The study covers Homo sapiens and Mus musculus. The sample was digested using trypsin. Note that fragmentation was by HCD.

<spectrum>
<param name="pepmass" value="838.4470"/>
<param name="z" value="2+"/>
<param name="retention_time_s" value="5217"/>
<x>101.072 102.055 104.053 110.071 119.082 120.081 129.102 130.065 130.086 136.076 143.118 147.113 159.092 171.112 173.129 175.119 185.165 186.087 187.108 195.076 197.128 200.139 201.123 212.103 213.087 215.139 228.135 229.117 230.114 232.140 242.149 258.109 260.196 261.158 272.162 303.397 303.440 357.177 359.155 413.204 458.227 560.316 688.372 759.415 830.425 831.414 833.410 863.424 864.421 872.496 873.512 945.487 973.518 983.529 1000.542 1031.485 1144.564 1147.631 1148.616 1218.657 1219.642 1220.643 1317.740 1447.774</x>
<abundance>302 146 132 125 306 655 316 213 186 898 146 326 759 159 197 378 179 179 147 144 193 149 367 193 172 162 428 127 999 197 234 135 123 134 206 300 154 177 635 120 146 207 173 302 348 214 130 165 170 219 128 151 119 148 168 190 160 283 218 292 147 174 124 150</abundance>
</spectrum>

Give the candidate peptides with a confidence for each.
TQEVAFQLAQNWIK (prob. 99%)

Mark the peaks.
147.113: y1+; 260.196: y2+; 560.316: y4+; 688.372: y5+; 759.415: y6+; 872.496: y7+; 1000.542: y8+; 1147.631: y9+; 1218.657: y10+; 1317.740: y11+; 230.114: b2+; 359.155: b3+; 458.227: b4+; 129.102: y1-H2O+; 130.086: y1-NH3+; 983.529: y8-NH3+; 212.103: b2-H2O+; 213.087: b2-NH3+; 357.177: internal-QEV; 101.072: imm Q; 102.055: imm E; 120.081: imm F; 159.092: imm W

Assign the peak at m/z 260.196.
The signal at m/z 260.196 corresponds to y2+, namely the last 2 residues (IK), charge 1+.

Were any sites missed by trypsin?
Missed cleavages: none.

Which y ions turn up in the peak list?
y1, y2, y4, y5, y6, y7, y8, y9, y10 and y11.